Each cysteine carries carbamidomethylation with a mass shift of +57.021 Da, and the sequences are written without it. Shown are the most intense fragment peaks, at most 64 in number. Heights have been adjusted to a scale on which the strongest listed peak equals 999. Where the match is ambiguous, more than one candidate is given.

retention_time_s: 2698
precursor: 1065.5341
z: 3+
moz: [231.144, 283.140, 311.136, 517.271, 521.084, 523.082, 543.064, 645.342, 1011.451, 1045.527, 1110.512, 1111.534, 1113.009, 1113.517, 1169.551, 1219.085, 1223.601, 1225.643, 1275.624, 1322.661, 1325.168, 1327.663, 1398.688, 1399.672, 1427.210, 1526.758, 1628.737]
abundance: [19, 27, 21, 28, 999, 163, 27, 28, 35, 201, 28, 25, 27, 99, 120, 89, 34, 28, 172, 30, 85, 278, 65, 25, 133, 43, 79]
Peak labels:
- y5, 517.271
- y11, 1045.527
- y14, 1327.663
- y17, 1628.737
- y22(2+), 1113.009
- y23(2+), 1169.551
- y24(2+), 1219.085
- y25(2+), 1275.624
- y26(2+), 1325.168
- y27(2+), 1398.688
- y28(2+), 1427.210
- y30(2+), 1526.758
- b7, 645.342
- int PGQ, 283.140
Best candidate: AAAQGFVLVINNRPDGEDPGQPSSASVEAAAR [0.90]
Mods: none
Elemental formula: C135H216N42O48
Calculated mass: 3193.5752 Da
Precursor mass error: +1.6 ppm
Matched intensity: 47%
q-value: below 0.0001
Taxon: Caulobacter vibrioides

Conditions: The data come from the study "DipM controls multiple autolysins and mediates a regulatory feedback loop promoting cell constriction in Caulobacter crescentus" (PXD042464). Origin (species): Caulobacter vibrioides. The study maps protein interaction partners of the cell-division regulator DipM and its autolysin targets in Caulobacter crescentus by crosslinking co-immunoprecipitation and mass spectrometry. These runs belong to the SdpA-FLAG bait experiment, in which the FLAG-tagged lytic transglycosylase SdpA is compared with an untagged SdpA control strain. Experimental condition: strain: NA1000 derivative; material: cells; extract: anti-FLAG co-immunoprecipitation after formaldehyde crosslinking. Digestion protease: trypsin. Instrument used: Q Exactive Plus. Fragmentation used: HCD.